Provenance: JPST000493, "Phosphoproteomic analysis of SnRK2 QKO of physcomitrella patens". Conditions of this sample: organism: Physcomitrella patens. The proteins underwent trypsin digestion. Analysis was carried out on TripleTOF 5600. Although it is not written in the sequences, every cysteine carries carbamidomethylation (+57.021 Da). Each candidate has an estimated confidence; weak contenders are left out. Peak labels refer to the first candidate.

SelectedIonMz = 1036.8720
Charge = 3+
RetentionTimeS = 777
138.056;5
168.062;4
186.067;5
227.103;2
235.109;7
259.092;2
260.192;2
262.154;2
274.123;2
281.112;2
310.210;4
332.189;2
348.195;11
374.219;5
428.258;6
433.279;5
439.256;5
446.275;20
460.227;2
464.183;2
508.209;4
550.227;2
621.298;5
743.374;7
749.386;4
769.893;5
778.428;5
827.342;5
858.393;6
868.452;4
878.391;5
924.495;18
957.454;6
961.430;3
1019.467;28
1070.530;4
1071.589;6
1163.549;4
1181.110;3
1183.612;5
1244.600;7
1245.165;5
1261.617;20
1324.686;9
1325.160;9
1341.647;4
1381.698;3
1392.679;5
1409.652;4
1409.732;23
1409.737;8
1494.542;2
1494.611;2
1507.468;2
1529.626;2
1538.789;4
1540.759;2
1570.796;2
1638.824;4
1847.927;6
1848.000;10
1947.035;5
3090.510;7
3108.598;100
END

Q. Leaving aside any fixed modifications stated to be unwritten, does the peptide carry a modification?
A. No.

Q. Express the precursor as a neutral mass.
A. 3107.594 Da, which is the difference m/z − 1.00728 multiplied by 3.

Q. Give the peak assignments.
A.
ion	m/z
b2	235.109
b3	348.195
int PIVE	439.256
b5	621.298
y7	743.374
y14++	769.893
y8	858.393
b7	878.391
y17++	924.495
y9	957.454
y10	1070.530
y11	1183.612
b11-NH3	1244.600
b11	1261.617
y24++	1324.686
b12-NH3	1341.647
y13-NH3	1392.679
y13	1409.732
y14	1538.789
y17	1848.000
y18	1947.035
precursor	3108.598

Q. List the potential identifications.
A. YAIICQENGLVPIVEPEILVDGSHSIDK
How sure: 0.99
Could also be: n/a

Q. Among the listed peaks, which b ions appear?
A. b2, b3, b5, b7 and b11.